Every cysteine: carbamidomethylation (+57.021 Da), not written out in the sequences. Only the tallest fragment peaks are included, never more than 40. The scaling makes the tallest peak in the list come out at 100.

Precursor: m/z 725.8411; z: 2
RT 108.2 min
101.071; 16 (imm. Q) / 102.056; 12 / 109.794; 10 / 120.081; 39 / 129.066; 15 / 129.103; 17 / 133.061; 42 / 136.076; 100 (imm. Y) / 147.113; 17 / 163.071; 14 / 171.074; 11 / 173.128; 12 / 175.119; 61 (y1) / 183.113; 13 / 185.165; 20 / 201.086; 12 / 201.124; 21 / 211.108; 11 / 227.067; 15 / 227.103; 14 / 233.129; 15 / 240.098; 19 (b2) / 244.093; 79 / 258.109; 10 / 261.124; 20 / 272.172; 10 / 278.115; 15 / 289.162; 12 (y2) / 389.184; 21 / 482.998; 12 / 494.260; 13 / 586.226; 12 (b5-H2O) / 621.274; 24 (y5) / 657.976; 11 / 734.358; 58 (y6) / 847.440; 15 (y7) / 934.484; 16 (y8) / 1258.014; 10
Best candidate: [-17.0265]-QQYNSLLSNMNR
Reliability: 0.99
Also possible: none
Mods: cyclisation to pyroglutamate on the N-terminus | Molecular formula: C60H95N19O21S | Monoisotopic mass: 1449.6671 Da | Precursor mass error: +0.4 ppm | From protein: Angiotensin-converting enzyme (ACE, A0ABI7Z7Y4) | Species: Felis catus | Observed mass: 1449.668 Da

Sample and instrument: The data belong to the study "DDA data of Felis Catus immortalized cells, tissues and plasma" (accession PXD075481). The biological material was derived from Felis catus. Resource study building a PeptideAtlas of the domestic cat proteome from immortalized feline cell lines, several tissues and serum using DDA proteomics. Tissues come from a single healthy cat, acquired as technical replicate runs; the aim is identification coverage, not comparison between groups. The sample: material: brain tissue; health: healthy. Digestion: trypsin. Setup: Q Exactive HF, HCD.